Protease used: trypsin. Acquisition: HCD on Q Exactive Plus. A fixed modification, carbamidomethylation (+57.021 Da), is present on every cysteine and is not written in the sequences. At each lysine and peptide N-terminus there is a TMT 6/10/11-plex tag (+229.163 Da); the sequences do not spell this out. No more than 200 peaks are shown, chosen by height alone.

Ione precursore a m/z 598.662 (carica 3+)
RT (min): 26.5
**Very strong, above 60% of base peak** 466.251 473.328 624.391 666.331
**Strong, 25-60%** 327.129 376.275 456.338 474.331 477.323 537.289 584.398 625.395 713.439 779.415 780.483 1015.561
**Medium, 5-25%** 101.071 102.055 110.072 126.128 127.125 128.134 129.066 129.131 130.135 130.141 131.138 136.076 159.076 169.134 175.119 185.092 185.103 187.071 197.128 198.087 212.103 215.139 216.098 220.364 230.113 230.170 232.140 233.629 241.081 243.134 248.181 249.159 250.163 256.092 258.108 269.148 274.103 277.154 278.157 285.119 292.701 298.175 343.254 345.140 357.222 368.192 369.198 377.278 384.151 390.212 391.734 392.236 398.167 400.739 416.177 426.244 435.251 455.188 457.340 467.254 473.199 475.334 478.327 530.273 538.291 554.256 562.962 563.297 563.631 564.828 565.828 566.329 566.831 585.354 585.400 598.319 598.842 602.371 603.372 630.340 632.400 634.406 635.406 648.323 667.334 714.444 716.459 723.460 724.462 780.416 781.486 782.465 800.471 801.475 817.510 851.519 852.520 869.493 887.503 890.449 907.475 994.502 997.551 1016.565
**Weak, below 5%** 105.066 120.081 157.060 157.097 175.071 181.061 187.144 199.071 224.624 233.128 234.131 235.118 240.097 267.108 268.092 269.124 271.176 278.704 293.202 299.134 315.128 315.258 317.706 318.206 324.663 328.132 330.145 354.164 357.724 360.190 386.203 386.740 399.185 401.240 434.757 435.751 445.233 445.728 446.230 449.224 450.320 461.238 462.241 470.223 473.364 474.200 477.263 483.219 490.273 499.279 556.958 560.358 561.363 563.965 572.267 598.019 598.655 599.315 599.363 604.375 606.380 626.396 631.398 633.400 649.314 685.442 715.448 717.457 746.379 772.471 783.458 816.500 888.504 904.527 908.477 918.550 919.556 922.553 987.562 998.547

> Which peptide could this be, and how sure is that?
LLQESSQIEAPHGR
Assignment confidence: 99%

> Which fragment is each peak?
175.119  y1
232.140  y2
369.198  y3
185.103  y3²⁺
466.251  y4
233.629  y4²⁺
537.289  y5
269.148  y5²⁺
666.331  y6
779.415  y7
390.212  y7²⁺
907.475  y8
994.502  y9
343.254  b1
456.338  b2
584.398  b3
713.439  b4
800.471  b5
887.503  b6
1015.561  b7
449.224  y4-NH3
648.323  y6-H2O
324.663  y6-H2O²⁺
890.449  y8-NH3
445.233  y8-H2O²⁺
445.728  y8-NH3²⁺
782.465  b5-H2O
869.493  b6-H2O
997.551  b7-H2O
315.258  a1
685.442  a4
772.471  a5
987.562  a7
327.129  internal-QES-H2O
345.140  internal-QES
101.071  Q immonium
102.055  E immonium
110.072  H immonium
230.170  intact tag
126.128  tag reporter
127.125  tag reporter
128.134  tag reporter
129.131  tag reporter
130.135  tag reporter
130.141  tag reporter
131.138  tag reporter
234.131  y4²⁺ isotope
328.132  internal-QES-H2O isotope
446.230  y8-NH3²⁺ isotope
457.340  b2 isotope
467.254  y4 isotope
538.291  y5 isotope
585.400  b3 isotope
667.334  y6 isotope
714.444  b4 isotope
715.448  b4 2nd isotope
780.416  y7 isotope
801.475  b5 isotope
888.504  b6 isotope
908.477  y8 isotope
998.547  b7-H2O isotope
1016.565  b7 isotope